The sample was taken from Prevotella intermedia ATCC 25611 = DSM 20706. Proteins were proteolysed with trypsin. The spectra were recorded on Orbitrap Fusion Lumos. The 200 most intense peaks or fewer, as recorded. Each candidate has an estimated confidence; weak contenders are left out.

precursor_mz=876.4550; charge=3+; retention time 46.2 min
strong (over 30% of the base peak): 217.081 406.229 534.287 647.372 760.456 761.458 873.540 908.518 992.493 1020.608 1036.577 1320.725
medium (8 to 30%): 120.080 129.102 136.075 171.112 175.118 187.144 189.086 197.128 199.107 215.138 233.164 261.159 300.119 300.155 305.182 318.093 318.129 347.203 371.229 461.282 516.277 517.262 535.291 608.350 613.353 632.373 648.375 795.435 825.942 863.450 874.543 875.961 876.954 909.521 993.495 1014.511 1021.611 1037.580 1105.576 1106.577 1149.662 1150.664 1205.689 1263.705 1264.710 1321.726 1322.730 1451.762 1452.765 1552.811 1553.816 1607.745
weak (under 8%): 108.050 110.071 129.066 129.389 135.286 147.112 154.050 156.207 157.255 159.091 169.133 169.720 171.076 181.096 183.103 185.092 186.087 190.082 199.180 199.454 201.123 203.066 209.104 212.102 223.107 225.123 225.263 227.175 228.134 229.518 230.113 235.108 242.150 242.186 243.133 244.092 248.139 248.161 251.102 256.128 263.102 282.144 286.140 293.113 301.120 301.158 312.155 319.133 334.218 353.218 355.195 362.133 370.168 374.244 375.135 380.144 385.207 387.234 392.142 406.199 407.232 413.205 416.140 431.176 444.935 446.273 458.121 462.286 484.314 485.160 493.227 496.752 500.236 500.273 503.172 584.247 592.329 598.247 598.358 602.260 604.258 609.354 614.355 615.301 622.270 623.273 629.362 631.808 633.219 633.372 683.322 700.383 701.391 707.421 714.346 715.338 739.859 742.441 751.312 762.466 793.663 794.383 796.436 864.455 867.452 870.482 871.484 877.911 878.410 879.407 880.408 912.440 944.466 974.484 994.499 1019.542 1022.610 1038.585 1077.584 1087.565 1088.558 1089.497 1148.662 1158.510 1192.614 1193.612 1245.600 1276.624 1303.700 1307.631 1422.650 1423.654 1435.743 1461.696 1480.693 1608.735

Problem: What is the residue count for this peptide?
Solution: The peptide is 23 residues long.

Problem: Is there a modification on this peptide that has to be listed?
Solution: Nope.

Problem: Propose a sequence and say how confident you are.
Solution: LKEIESYEISDDGQFILIQTGTK (99%)

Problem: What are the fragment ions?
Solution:
120.08,Imm-F
129.10,y1-18
136.08,Imm-Y
147.11,y1
186.09,internal-GQ
189.09,internal-ES-28
199.18,internal-IL-28
201.12,internal-IS
203.07,internal-SD
212.10,internal-QT-18
215.14,internal-EI-28
217.08,internal-ES
223.11,internal-SY-28
225.12,internal-EI-18
227.18,internal-IL
230.11,internal-QT
233.16,internal-FI-28
242.15,internal-IQ
242.19,b2
243.13,internal-EI
248.16,y2
251.10,internal-SY
261.16,internal-FI
293.11,internal-YE
305.18,y3
318.09,internal-SDD
353.22,b3-18
362.13,internal-ESY-18
371.23,b3
374.24,internal-FIL
380.14,internal-ESY
406.20,internal-YEI
406.23,y4
407.23,y4 isotope
416.14,internal-DDGQ
431.18,internal-ISDD
484.31,b4
493.23,internal-IESY
496.75,b8^2
500.27,internal-KEIE
516.28,y5-18
517.26,y5-17
534.29,y5
535.29,y5 isotope
613.35,b5
614.36,b5 isotope
629.36,y6-18
647.37,y6
648.38,y6 isotope
700.38,b6
742.44,y7-18
760.46,y7
761.46,y7 isotope
762.47,y7 2nd isotope
863.45,b7
864.46,b7 isotope
873.54,y8
874.54,y8 isotope
974.48,b8-18
992.49,b8
993.50,b8 isotope
994.50,b8 2nd isotope
1020.61,y9
1021.61,y9 isotope
1022.61,y9 2nd isotope
1077.58,a9
1087.57,b9-18
1088.56,b9-17
1105.58,b9
1106.58,b9 isotope
1148.66,y10
1192.61,b10
1193.61,b10 isotope
1205.69,y11
1303.70,y12-17
1307.63,b11
1320.73,y12
1321.73,y12 isotope
1322.73,y12 2nd isotope
1422.65,b12
1423.65,b12 isotope
1435.74,y13
1607.75,b14
1608.74,b14 isotope
Apparently also in the isolation window: TPTMGNLQLYSVVATR (2+, m/z 875.96): y1 175.12, b2 199.11, b3 300.16, y3 347.20, y4 446.27, b6 602.26, y6 632.37, y7 795.44, y8 908.52, y9 1036.58, y10 1149.66, y11 1263.71, y13 1451.76, y14 1552.81